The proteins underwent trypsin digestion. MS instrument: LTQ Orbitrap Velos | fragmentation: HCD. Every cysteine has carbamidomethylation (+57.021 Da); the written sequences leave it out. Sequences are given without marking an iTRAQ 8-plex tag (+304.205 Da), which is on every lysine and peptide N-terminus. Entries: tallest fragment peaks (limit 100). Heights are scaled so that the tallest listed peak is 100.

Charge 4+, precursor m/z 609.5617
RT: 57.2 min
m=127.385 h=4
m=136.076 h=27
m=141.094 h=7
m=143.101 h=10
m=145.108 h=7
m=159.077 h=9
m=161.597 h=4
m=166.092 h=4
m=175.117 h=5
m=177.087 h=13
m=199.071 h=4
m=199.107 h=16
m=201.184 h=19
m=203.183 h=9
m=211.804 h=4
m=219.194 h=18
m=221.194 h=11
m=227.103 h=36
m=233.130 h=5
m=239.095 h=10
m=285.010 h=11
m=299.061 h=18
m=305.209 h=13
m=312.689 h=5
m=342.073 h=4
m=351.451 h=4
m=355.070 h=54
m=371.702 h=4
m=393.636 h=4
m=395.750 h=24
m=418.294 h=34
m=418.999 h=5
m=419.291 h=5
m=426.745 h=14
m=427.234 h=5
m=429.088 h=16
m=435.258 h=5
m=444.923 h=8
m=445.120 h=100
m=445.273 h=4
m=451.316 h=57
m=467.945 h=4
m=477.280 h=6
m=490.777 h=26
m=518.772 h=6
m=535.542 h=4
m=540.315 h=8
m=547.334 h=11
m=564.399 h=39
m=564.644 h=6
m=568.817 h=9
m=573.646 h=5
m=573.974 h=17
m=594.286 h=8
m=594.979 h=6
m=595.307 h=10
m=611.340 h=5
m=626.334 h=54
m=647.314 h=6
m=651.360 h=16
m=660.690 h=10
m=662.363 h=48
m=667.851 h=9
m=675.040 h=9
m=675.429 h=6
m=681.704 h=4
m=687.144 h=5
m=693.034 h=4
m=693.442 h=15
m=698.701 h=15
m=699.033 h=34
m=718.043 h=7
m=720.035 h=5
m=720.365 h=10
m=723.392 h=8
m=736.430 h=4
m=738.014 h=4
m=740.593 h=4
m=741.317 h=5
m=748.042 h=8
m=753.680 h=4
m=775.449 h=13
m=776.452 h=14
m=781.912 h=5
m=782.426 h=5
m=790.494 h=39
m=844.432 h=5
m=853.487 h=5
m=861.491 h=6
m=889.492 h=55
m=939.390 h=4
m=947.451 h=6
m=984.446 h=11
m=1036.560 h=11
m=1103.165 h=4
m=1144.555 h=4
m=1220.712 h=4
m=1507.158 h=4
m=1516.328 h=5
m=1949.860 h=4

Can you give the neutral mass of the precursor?
Applying (m/z − 1.00728) × 4 yields 2434.218 Da.

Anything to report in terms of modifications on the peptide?
Yes. Modification list: oxidation on M9.

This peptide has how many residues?
A total of 18 residues.

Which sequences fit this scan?
1) YRVEQVGDM[+15.9949]IDRLFDTSA - 99%

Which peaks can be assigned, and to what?
Y immonium (136.076) | y2-H2O (159.077) | y2 (177.087) | intact tag (305.209) | b2++ (312.689) | b4++ (426.745) | b5++ (490.777) | b6++ (540.315) | b7++ (568.817) | b12+++ (594.979) | b12+++ iso1 (595.307) | b8++ (626.334) | b14+++ (681.704) | b15+++ (720.035) | b15+++ iso1 (720.365) | y17++ (984.446)

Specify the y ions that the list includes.
y2 and y17.

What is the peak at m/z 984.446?
The identity of the m/z 984.446 peak is y17++: the last 17 residues (RVEQVGDMIDRLFDTSA), charge 2+.

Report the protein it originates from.
Exocyst complex component 7 (Exoc7, O54922, Rattus norvegicus), residues 636 to 653.

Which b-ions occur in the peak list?
b2, b4, b5, b6, b7, b8, b12, b14 and b15.